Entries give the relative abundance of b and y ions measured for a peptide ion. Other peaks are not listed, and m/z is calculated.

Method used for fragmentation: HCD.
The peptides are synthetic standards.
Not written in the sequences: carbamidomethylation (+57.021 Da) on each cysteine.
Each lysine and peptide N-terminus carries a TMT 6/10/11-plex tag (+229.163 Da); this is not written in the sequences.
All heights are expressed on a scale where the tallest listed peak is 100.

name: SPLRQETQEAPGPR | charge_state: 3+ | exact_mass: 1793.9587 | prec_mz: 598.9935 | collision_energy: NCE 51
|| m/z || RA || annotation ||
|| 175.119 || 33 || y1 ||
|| 213.627 || 4 || y4²⁺ ||
|| 272.172 || 14 || y2 ||
|| 317.202 || 100 || b1 ||
|| 329.193 || 12 || y3 ||
|| 342.224 || 12 || b4²⁺ ||
|| 406.253 || 3 || b5²⁺ ||
|| 414.255 || 7 || b2 ||
|| 426.246 || 48 || y4 ||
|| 470.774 || 14 || b6²⁺ ||
|| 497.283 || 45 || y5 ||
|| 521.298 || 11 || b7²⁺ ||
|| 527.339 || 35 || b3 ||
|| 585.327 || 18 || b8²⁺ ||
|| 626.326 || 12 || y6 ||
|| 649.849 || 15 || b9²⁺ ||
|| 683.440 || 7 || b4 ||
|| 685.367 || 2 || b10²⁺ ||
|| 691.363 || 2 || y12²⁺ ||
|| 754.384 || 9 || y7 ||
|| 855.432 || 13 || y8 ||
|| 984.474 || 8 || y9 ||
|| 1112.533 || 9 || y10 ||
|| 1298.690 || 1 || b9 ||

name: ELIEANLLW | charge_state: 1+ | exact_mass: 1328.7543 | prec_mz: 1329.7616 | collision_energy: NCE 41
|| m/z || RA || annotation ||
|| 359.213 || 100 || b1 ||
|| 472.297 || 87 || b2 ||
|| 585.381 || 40 || b3 ||
|| 714.424 || 59 || b4 ||
|| 785.461 || 25 || b5 ||
|| 899.504 || 20 || b6 ||

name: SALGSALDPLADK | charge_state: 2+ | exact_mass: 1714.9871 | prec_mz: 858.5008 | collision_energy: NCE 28
|| m/z || RA || annotation ||
|| 376.276 || 47 || y1 ||
|| 388.239 || 11 || b2 ||
|| 491.303 || 6 || y2 ||
|| 501.323 || 17 || b3 ||
|| 558.345 || 8 || b4 ||
|| 562.340 || 4 || y3 ||
|| 645.377 || 7 || b5 ||
|| 716.414 || 11 || b6 ||
|| 772.477 || 100 || y5 ||
|| 829.498 || 9 || b7 ||
|| 887.504 || 12 || y6 ||
|| 944.525 || 100 || b8 ||
|| 1000.588 || 7 || y7 ||
|| 1071.625 || 7 || y8 ||
|| 1215.678 || 11 || y10 ||
|| 1225.699 || 5 || b11 ||
|| 1340.726 || 20 || b12 ||